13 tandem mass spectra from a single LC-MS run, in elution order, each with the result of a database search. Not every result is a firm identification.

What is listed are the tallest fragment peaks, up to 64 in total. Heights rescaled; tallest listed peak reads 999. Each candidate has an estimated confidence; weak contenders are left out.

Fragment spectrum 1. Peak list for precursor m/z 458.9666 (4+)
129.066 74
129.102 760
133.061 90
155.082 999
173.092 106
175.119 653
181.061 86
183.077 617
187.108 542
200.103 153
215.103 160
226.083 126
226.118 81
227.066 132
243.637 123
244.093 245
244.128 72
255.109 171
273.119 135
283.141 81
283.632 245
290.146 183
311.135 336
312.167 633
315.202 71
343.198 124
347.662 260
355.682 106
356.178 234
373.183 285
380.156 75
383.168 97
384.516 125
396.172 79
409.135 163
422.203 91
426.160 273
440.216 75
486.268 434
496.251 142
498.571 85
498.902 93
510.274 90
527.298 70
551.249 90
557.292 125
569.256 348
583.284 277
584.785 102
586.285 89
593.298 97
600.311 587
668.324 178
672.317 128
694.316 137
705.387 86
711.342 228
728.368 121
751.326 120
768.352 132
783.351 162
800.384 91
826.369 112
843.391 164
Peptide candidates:
- [+57.0215]-EAQDVKDVDQNLMDR, very low
- EAQDVK[+57.0215]DVDQNLMDR, very low
Too few site-determining ions to place the modification firmly.
Precursor neutral mass: 1831.837 Da
Ions assigned under the best match:
* 175.119 = y(1) +R
* 290.146 = y(2) +D
* 728.368 = b(6)
* 843.391 = b(7) +D
* 422.203 = b(7)²⁺
* 273.119 = y(2)-NH3
* 711.342 = b(6)-NH3
* 355.682 = b(6)-H2O²⁺
* 356.178 = b(6)-NH3²⁺
* 826.369 = b(7)-NH3

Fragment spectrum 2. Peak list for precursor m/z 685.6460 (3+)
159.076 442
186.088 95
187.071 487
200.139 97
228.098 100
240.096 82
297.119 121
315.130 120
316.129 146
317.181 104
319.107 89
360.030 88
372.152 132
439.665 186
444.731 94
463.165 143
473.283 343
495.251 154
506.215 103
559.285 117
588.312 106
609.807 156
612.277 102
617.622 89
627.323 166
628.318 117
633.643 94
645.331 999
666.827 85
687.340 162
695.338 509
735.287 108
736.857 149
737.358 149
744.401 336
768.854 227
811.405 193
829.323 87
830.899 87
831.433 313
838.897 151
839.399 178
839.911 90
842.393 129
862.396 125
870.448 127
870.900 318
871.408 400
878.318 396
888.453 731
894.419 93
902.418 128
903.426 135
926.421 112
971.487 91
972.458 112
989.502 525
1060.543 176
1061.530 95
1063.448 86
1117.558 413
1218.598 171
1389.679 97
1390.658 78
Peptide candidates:
- GEQGFM[+15.9949]GNTGATGSVGDRGP[+15.9949]K, moderate
Precursor neutral mass: 2053.916 Da
Ions assigned:
* 317.181 = y(3) +GP[+15.9949]K
* 473.283 = y(4) +R
* 588.312 = y(5) +D
* 645.331 = y(6) +G
* 744.401 = y(7) +V
* 831.433 = y(8) +S
* 888.453 = y(9) +G
* 444.731 = y(9)²⁺
* 989.502 = y(10) +T
* 495.251 = y(10)²⁺
* 1060.543 = y(11) +A
* 1117.558 = y(12) +G
* 559.285 = y(12)²⁺
* 1218.598 = y(13) +T
* 609.807 = y(13)²⁺
* 666.827 = y(14)²⁺ +N
* 1389.679 = y(15) +G
* 695.338 = y(15)²⁺
* 768.854 = y(16)²⁺ +M[+15.9949]
* 842.393 = y(17)²⁺ +F
* 870.900 = y(18)²⁺ +G
* 187.071 = b(2) +GE
* 315.130 = b(3) +Q
* 372.152 = b(4) +G
* 627.323 = y(6)-H2O
* 870.448 = y(9)-H2O
* 971.487 = y(10)-H2O
* 736.857 = y(16)-CH4SO²⁺
* 862.396 = y(18)-NH3²⁺
* 926.421 = y(19)-NH3²⁺
* 297.119 = b(3)-H2O
* 159.076 = a(2)
* 186.088 = int. QG
* 319.107 = int. M[+15.9949]GN
* 737.358 = y(16)-CH4SO²⁺ M+1
* 871.408 = y(18)²⁺ M+1

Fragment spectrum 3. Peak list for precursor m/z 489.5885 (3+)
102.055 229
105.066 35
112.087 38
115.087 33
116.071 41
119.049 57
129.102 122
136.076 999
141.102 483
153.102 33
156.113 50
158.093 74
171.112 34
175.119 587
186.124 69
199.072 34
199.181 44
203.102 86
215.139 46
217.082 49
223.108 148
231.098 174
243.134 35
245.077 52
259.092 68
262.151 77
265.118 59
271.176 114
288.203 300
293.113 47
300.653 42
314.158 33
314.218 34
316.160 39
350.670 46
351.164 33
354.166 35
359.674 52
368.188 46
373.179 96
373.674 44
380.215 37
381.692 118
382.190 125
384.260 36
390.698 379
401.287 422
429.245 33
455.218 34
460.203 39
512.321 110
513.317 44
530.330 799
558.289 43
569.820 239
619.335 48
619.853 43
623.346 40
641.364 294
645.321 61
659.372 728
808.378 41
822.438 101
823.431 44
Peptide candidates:
- [+57.0215]-KKDESYEELLR, moderate
Precursor neutral mass: 1465.744 Da
Ions assigned:
* 175.119 = y(1) +R
* 288.203 = y(2) +L
* 401.287 = y(3) +L
* 530.330 = y(4) +E
* 659.372 = y(5) +E
* 822.438 = y(6) +Y
* 186.124 = b(1) +[+57.0215]-K
* 314.218 = b(2) +K
* 429.245 = b(3) +D
* 558.289 = b(4) +E
* 645.321 = b(5) +S
* 808.378 = b(6) +Y
* 158.093 = y(1)-NH3
* 271.176 = y(2)-NH3
* 384.260 = y(3)-NH3
* 512.321 = y(4)-H2O
* 641.364 = y(5)-H2O
* 314.158 = b(5)-H2O²⁺
* 199.072 = int. ES-H2O
* 215.139 = int. EL-CO
* 217.082 = int. ES
* 231.098 = int. EE-CO
* 243.134 = int. EL
* 245.077 = int. DE
* 259.092 = int. EE
* 265.118 = int. YE-CO
* 293.113 = int. YE
* 460.203 = int. KDES
* 102.055 = Imm-E
* 112.087 = Imm-R-NH3
* 136.076 = Imm-Y

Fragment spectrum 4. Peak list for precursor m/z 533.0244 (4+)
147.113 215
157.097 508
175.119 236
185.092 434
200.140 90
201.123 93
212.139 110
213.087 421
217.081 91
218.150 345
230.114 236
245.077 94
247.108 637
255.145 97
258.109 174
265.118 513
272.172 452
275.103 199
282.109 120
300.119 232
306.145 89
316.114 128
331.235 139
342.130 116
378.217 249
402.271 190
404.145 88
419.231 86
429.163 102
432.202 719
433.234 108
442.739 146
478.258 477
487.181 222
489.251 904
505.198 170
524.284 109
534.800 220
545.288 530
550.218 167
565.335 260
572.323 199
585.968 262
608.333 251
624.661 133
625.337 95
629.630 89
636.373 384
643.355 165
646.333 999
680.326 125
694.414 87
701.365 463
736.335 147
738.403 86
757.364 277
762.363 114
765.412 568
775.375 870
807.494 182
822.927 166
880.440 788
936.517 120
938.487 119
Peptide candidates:
- [+57.0215]-AEVQDKGEFLAEGGGVRGPR, moderate
Precursor neutral mass: 2128.068 Da
Ions assigned:
* 175.119 = y(1) +R
* 272.172 = y(2) +P
* 378.217 = y(8)²⁺
* 442.739 = y(9)²⁺ +E
* 478.258 = y(10)²⁺ +A
* 534.800 = y(11)²⁺ +L
* 608.333 = y(12)²⁺ +F
* 701.365 = y(14)²⁺ +GE
* 765.412 = y(15)²⁺ +K
* 822.927 = y(16)²⁺ +D
* 624.661 = y(18)³⁺ +VQ
* 258.109 = b(2) +[+57.0215]-AE
* 255.145 = y(2)-NH3
* 738.403 = y(8)-NH3
* 938.487 = y(10)-NH3
* 736.335 = b(14)-NH3²⁺
* 230.114 = a(2)

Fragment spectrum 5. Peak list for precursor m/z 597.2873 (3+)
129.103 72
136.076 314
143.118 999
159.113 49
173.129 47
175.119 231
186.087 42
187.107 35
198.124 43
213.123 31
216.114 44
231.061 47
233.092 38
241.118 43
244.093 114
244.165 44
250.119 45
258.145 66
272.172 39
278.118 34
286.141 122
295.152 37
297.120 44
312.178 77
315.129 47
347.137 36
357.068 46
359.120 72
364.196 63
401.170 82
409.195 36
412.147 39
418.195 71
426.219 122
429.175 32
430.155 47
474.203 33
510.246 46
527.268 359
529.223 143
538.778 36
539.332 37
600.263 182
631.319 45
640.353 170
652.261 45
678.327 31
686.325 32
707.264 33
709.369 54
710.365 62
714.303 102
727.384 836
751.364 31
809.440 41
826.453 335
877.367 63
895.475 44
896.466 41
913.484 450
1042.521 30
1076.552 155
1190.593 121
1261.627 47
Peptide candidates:
- [+57.0215]-LDDQANYSVSLTNHR, moderate
Precursor neutral mass: 1788.840 Da
Ions assigned:
* 175.119 = y(1) +R
* 312.178 = y(2) +H
* 426.219 = y(3) +N
* 527.268 = y(4) +T
* 640.353 = y(5) +L
* 727.384 = y(6) +S
* 364.196 = y(6)²⁺
* 826.453 = y(7) +V
* 913.484 = y(8) +S
* 1076.552 = y(9) +Y
* 538.778 = y(9)²⁺
* 1190.593 = y(10) +N
* 1261.627 = y(11) +A
* 631.319 = y(11)²⁺
* 286.141 = b(2) +[+57.0215]-LD
* 401.170 = b(3) +D
* 529.223 = b(4) +Q
* 600.263 = b(5) +A
* 714.303 = b(6) +N
* 877.367 = b(7) +Y
* 295.152 = y(2)-NH3
* 409.195 = y(3)-NH3
* 510.246 = y(4)-NH3
* 709.369 = y(6)-H2O
* 710.365 = y(6)-NH3
* 895.475 = y(8)-H2O
* 896.466 = y(8)-NH3
* 143.118 = a(1)
* 258.145 = a(2)
* 159.113 = int. SV-CO
* 186.087 = int. AN
* 187.107 = int. SV
* 231.061 = int. DD
* 244.093 = int. DQ
* 315.129 = int. DQA
* 359.120 = int. DDQ
* 429.175 = int. DQAN
* 430.155 = int. DDQA
* 136.076 = Imm-Y

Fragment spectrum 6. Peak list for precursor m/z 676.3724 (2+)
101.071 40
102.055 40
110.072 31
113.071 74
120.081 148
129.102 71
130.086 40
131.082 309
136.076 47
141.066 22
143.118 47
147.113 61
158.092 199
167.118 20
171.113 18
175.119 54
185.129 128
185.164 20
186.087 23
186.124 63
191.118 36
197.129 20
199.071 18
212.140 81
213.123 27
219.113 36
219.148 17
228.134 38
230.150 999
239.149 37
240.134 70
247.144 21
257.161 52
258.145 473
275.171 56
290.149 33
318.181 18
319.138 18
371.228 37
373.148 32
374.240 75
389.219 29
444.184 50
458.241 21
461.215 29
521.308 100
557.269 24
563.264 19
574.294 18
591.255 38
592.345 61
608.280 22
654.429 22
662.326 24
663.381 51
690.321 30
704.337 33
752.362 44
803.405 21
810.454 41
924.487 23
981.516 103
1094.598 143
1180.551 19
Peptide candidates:
- [+57.0215]-TVLGNFAAFVQK, moderate
Precursor neutral mass: 1350.730 Da
Ions assigned:
* 147.113 = y(1) +K
* 275.171 = y(2) +Q
* 374.240 = y(3) +V
* 521.308 = y(4) +F
* 592.345 = y(5) +A
* 663.381 = y(6) +A
* 810.454 = y(7) +F
* 924.487 = y(8) +N
* 981.516 = y(9) +G
* 1094.598 = y(10) +L
* 258.145 = b(2) +[+57.0215]-TV
* 371.228 = b(3) +L
* 129.102 = y(1)-H2O
* 130.086 = y(1)-NH3
* 257.161 = y(2)-H2O
* 240.134 = b(2)-H2O
* 131.082 = a(1)
* 230.150 = a(2)
* 143.118 = int. LG-CO
* 171.113 = int. LG
* 191.118 = int. FA-CO
* 219.113 = int. FA
* 219.148 = int. FV-CO
* 228.134 = int. VQ
* 247.144 = int. FV
* 290.149 = int. FAA
* 318.181 = int. AFV
* 319.138 = int. GNF
* 389.219 = int. AAFV
* 101.071 = Imm-Q
* 120.081 = Imm-F

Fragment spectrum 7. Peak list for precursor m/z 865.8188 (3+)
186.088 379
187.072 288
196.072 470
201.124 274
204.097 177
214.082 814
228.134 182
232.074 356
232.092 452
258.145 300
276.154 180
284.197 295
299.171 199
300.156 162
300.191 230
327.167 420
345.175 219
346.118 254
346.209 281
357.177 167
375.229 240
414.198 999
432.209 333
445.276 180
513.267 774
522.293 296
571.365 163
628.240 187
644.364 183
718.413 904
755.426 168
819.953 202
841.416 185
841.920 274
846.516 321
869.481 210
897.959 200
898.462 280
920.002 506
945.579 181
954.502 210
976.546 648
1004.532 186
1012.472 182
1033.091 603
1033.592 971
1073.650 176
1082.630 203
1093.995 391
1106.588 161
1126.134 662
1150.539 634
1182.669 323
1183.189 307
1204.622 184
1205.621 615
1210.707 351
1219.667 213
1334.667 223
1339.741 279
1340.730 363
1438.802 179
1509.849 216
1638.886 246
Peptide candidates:
- [+57.0215]-SSISVILTVEAVEHQVKPVFVEK, moderate
Precursor neutral mass: 2594.435 Da
Ions assigned:
* 276.154 = y(2) +EK
* 375.229 = y(3) +V
* 522.293 = y(4) +F
* 718.413 = y(6) +PV
* 846.516 = y(7) +K
* 945.579 = y(8) +V
* 1073.650 = y(9) +Q
* 1210.707 = y(10) +H
* 1339.741 = y(11) +E
* 1438.802 = y(12) +V
* 1509.849 = y(13) +A
* 755.426 = y(13)²⁺
* 1638.886 = y(14) +E
* 819.953 = y(14)²⁺
* 869.481 = y(15)²⁺ +V
* 920.002 = y(16)²⁺ +T
* 976.546 = y(17)²⁺ +L
* 1033.091 = y(18)²⁺ +I
* 1082.630 = y(19)²⁺ +V
* 1126.134 = y(20)²⁺ +S
* 1182.669 = y(21)²⁺ +I
* 232.092 = b(2) +[+57.0215]-SS
* 345.175 = b(3) +I
* 432.209 = b(4) +S
* 644.364 = b(6) +VI
* 258.145 = y(2)-H2O
* 214.082 = b(2)-H2O
* 327.167 = b(3)-H2O
* 414.198 = b(4)-H2O
* 513.267 = b(5)-H2O
* 204.097 = a(2)
* 201.124 = int. SI
* 228.134 = int. QV
* 300.156 = int. VEA
* 300.191 = int. ISV
* 1033.592 = y(18)²⁺ M+1

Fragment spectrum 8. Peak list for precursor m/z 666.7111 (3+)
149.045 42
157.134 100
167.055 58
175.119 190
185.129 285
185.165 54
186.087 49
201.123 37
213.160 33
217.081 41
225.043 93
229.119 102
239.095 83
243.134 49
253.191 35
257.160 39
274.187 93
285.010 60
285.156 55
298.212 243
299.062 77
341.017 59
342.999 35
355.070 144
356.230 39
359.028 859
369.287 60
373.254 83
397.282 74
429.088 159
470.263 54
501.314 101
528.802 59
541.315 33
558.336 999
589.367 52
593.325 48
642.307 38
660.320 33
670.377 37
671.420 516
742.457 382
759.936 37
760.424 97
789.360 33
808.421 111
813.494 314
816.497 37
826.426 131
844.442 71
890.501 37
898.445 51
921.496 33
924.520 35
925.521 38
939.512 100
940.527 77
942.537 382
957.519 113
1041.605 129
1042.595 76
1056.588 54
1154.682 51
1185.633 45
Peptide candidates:
- IALVGSESSLVQ[+0.9840]AALGQVVR, very high
Precursor neutral mass: 1997.111 Da | Residues the ladder does not order: I1-A2, G5-E7
Ions assigned:
* 175.119 = y(1) +R
* 274.187 = y(2) +V
* 373.254 = y(3) +V
* 501.314 = y(4) +Q
* 558.336 = y(5) +G
* 671.420 = y(6) +L
* 742.457 = y(7) +A
* 813.494 = y(8) +A
* 942.537 = y(9) +Q[+0.9840]
* 1041.605 = y(10) +V
* 1154.682 = y(11) +L
* 185.129 = b(2) +IA
* 298.212 = b(3) +L
* 397.282 = b(4) +V
* 670.377 = b(7) +GSE
* 844.442 = b(9) +SS
* 957.519 = b(10) +L
* 1056.588 = b(11) +V
* 1185.633 = b(12) +Q[+0.9840]
* 257.160 = y(2)-NH3
* 356.230 = y(3)-NH3
* 826.426 = b(9)-H2O
* 939.512 = b(10)-H2O
* 157.134 = a(2)
* 369.287 = a(4)
* 185.165 = int. LV-CO
* 186.087 = int. GQ
* 201.123 = int. SL
* 213.160 = int. LV
* 217.081 = int. SE
* 229.119 = int. VQ[+0.9840]
* 285.156 = int. GQV

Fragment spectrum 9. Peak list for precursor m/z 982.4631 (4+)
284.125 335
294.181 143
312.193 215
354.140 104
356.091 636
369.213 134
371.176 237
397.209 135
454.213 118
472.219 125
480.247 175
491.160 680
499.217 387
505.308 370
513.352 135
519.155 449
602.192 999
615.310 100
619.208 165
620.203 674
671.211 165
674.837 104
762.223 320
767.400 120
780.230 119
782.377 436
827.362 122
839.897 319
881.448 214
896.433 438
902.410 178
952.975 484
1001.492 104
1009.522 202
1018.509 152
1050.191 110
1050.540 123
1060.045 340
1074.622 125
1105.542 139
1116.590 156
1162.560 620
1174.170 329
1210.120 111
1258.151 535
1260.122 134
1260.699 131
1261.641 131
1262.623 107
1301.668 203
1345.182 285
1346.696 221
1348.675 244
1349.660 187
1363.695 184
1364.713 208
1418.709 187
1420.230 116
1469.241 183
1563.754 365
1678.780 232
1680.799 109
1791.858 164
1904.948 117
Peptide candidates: unidentified
Precursor neutral mass: 3925.823 Da

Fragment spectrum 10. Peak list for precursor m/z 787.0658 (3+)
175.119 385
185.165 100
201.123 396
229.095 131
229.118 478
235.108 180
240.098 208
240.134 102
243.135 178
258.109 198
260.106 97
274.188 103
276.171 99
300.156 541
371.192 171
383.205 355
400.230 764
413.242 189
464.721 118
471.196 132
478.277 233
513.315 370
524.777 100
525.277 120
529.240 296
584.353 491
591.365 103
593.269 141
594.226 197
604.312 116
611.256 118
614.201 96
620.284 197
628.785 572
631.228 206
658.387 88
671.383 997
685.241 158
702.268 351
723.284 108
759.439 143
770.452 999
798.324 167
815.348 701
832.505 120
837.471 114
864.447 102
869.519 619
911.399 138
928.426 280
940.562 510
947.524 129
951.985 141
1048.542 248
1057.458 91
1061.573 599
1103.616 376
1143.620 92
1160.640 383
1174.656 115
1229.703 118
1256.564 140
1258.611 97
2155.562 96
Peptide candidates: none found
Precursor neutral mass: 2358.176 Da

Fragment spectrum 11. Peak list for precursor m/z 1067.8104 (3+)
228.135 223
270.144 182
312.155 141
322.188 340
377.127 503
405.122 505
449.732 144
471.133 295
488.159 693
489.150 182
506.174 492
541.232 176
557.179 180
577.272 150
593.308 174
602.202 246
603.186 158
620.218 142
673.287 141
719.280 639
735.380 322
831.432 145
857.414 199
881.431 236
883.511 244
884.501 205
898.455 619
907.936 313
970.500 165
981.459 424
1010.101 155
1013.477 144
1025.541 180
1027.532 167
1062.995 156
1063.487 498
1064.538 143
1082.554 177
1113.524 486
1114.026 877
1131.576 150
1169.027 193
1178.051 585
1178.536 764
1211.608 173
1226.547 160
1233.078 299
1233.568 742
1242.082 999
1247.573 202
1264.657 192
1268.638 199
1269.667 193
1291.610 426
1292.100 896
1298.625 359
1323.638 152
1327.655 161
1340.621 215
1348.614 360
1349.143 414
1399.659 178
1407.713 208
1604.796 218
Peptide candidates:
- C[+57.0215]N[-17.0265]FTNVQETYFEVTELTEDQRYEFR, moderate
Precursor neutral mass: 3200.409 Da
Ions assigned:
* 322.188 = y(2) +FR
* 898.455 = y(6)
* 449.732 = y(6)²⁺
* 1013.477 = y(7) +D
* 907.936 = y(14)²⁺
* 981.459 = y(15)²⁺ +F
* 1062.995 = y(16)²⁺ +Y
* 1113.524 = y(17)²⁺ +T
* 1178.051 = y(18)²⁺ +E
* 1242.082 = y(19)²⁺ +Q
* 1291.610 = y(20)²⁺ +V
* 1348.614 = y(21)²⁺ +N
* 405.122 = b(3) +C[+57.0215]N[-17.0265]F
* 506.174 = b(4) +T
* 620.218 = b(5) +N
* 719.280 = b(6) +V
* 881.431 = y(6)-NH3
* 1226.547 = y(9)-NH3
* 1169.027 = y(18)-H2O²⁺
* 1233.078 = y(19)-H2O²⁺
* 1233.568 = y(19)-NH3²⁺
* 488.159 = b(4)-H2O
* 489.150 = b(4)-NH3
* 602.202 = b(5)-H2O
* 603.186 = b(5)-NH3
* 377.127 = a(3)
* 228.135 = int. VQ
* 541.232 = int. ETYF
* 577.272 = int. QRYE
* 1114.026 = y(17)²⁺ M+1

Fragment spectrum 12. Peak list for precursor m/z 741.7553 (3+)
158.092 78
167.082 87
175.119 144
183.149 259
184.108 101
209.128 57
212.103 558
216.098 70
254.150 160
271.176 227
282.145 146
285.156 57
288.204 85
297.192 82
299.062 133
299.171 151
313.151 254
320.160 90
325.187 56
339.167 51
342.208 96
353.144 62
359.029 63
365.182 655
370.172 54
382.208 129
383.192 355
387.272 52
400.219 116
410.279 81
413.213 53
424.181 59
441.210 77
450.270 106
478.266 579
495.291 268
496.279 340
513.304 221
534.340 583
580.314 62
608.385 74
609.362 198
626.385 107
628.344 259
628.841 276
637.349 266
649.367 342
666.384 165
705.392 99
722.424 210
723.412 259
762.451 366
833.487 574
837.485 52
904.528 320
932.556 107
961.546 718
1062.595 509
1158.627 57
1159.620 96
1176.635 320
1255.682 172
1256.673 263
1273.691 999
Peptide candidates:
- [+57.0215]-QLTLLGGPIPNTGAALDFVLR, low
Precursor neutral mass: 2222.244 Da
Ions assigned:
* 175.119 = y(1) +R
* 288.204 = y(2) +L
* 387.272 = y(3) +V
* 534.340 = y(4) +F
* 649.367 = y(5) +D
* 325.187 = y(5)²⁺
* 762.451 = y(6) +L
* 833.487 = y(7) +A
* 904.528 = y(8) +A
* 961.546 = y(9) +G
* 1062.595 = y(10) +T
* 1176.635 = y(11) +N
* 1273.691 = y(12) +P
* 637.349 = y(12)²⁺
* 299.171 = b(2) +[+57.0215]-QL
* 400.219 = b(3) +T
* 513.304 = b(4) +L
* 626.385 = b(5) +L
* 837.485 = b(8) +GGP
* 1158.627 = y(11)-H2O
* 1159.620 = y(11)-NH3
* 580.314 = y(11)-NH3²⁺
* 1255.682 = y(12)-H2O
* 1256.673 = y(12)-NH3
* 628.344 = y(12)-H2O²⁺
* 628.841 = y(12)-NH3²⁺
* 282.145 = b(2)-NH3
* 382.208 = b(3)-H2O
* 383.192 = b(3)-NH3
* 495.291 = b(4)-H2O
* 496.279 = b(4)-NH3
* 609.362 = b(5)-NH3
* 666.384 = b(6)-NH3
* 722.424 = b(7)-H2O
* 932.556 = b(9)-H2O
* 158.092 = a(1)
* 271.176 = a(2)
* 184.108 = int. PN-CO
* 212.103 = int. PN
* 216.098 = int. NT
* 313.151 = int. PNT
* 370.172 = int. PNTG
* 441.210 = int. PNTGA

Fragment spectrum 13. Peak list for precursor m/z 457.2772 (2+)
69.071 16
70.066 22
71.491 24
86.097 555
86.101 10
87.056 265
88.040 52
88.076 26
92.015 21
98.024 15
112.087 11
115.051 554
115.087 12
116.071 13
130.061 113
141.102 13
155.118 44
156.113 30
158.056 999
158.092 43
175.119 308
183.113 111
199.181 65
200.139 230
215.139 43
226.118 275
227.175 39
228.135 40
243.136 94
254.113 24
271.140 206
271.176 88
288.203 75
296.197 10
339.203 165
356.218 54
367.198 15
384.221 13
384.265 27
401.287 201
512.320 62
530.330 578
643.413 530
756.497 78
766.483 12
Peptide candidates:
- [+43.0058]-NIIELLR, high
Precursor neutral mass: 912.540 Da | Residues the ladder does not order: none
Ions assigned:
* 175.119 = y(1) +R
* 288.203 = y(2) +L
* 401.287 = y(3) +L
* 530.330 = y(4) +E
* 643.413 = y(5) +I
* 756.497 = y(6) +I
* 158.056 = b(1) +[+43.0058]-N
* 271.140 = b(2) +I
* 384.221 = b(3) +I
* 158.092 = y(1)-NH3
* 271.176 = y(2)-NH3
* 384.265 = y(3)-NH3
* 512.320 = y(4)-H2O
* 254.113 = b(2)-NH3
* 367.198 = b(3)-NH3
* 130.061 = a(1)
* 199.181 = int. II-CO
* 215.139 = int. IE-CO
* 227.175 = int. II
* 243.136 = int. IE
* 356.218 = int. IIE
* 86.097 = Imm-L/I
* 87.056 = Imm-N
* 112.087 = Imm-R-NH3

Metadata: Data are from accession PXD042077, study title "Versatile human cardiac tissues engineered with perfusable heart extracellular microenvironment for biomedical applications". Species of origin: Sus scrofa domesticus. Porcine hearts decellularized and processed to ECM hydrogel; bottom-up proteomics digestion; LC-MS/MS on Q Exactive HF. Conditions of this sample: material: decellularized heart extracellular matrix hydrogel. Proteins were cut into peptides with trypsin. Setup: Q Exactive HF, HCD.